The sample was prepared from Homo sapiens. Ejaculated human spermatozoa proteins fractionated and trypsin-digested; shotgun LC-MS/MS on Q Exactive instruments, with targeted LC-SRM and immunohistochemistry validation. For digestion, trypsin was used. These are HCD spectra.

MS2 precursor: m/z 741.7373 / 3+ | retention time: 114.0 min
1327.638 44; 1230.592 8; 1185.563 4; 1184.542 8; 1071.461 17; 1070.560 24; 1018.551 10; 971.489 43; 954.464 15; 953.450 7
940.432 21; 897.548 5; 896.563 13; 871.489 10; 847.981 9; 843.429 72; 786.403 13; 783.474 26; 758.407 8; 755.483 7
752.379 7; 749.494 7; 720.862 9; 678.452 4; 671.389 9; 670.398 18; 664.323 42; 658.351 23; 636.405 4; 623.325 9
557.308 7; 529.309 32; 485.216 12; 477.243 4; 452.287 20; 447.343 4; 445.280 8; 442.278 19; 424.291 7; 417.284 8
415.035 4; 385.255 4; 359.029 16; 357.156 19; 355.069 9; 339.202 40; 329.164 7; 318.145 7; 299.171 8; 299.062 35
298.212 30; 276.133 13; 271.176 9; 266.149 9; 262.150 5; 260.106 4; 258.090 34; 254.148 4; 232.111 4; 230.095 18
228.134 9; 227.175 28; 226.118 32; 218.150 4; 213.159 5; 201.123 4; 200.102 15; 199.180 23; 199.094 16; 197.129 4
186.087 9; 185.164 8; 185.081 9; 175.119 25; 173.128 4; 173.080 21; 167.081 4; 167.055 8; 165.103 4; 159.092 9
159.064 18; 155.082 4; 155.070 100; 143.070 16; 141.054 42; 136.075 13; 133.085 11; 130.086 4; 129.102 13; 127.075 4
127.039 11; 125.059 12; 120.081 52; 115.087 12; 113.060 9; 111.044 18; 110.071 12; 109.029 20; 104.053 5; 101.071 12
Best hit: LLAFPQLLPC[+57.0215]VQGQESGPLR
ID confidence: 0.99
Modified residues: carbamidomethylation on C10
Formula: C100H163N27O28S
Calculated monoisotopic mass: 2222.1882 Da
Precursor error: +0.9 ppm
Bond coverage: 16 of 19
Species: Homo sapiens
Residues whose order the peaks leave open: P5-Q6, P18-L19
Marked peaks: 843.429 y8; 120.081 imm(F); 1327.638 y12; 971.489 y9; 664.323 y12^2; 339.202 int(PQL); 529.309 y5; 298.212 b3; 227.175 b2; 783.474 b7; 175.119 y1; 1070.560 y10; 199.180 a2; 658.351 y6; 452.287 int(PQLL); 442.278 y4; 357.156 int(PC[+57.0215]V); 670.398 b6; 954.464 y9-NH3; 896.563 b8; 786.403 y7; 485.216 int(PC[+57.0215]VQ); 101.071 imm(Q); 720.862 y13^2; 271.176 y2-NH3; 445.280 b4; 1230.592 y11; 417.284 a4; 755.483 a7; 385.255 y3; 477.243 y9-H2O^2
Probably co-isolated: AGAVLMGMEGPFFR/2 at m/z 741.87, with 200.102 b3; 299.171 b4; 623.325 y5; 940.432 y8